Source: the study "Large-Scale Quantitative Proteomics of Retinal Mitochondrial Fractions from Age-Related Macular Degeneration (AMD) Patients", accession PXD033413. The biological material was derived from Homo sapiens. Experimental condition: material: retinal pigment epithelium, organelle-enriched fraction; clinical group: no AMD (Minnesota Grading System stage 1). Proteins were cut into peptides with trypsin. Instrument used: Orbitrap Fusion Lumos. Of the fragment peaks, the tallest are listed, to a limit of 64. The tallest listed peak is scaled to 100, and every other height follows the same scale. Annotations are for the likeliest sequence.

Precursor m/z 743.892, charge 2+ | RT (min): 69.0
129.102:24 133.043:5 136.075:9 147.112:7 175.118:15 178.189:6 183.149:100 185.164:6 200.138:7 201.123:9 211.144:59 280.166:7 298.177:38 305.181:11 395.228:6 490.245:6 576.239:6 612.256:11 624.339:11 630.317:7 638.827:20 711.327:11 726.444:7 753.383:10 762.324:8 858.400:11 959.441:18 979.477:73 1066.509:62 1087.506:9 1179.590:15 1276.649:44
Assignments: y1 +K (147.11), y3 +SA (305.18), y6 +GYV (624.34), y7 +E (753.38), y9 +PE (979.48), y9++ (490.25), y10 +S (1066.51), y11 +L (1179.59), y12 +P (1276.65), y12++ (638.83), b2 +PL (211.14), y1-H2O (129.10), y2-H2O (200.14), y2-NH3 (201.12), y12-NH3++ (630.32), a2 (183.15), int(PLS-H2O) (280.17), int(PLS) (298.18), int(PLSP) (395.23), imm. Y (136.08)
Suggested sequence: PLPLSPEEGYVSAK
Estimated confidence: near certain
Formula: C68H107N15O22; Calculated monoisotopic mass: 1485.7715 Da; Explained intensity: 82%; Bonds covered: 8 of 13; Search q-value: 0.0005; Source protein: Multiple PDZ domain protein (MPDZ, O75970); Organism: Homo sapiens; Precursor neutral mass: 1485.769 Da; Order not fixed by the main ion series: P1-L2, P6-E7, G9-V11, S12-A13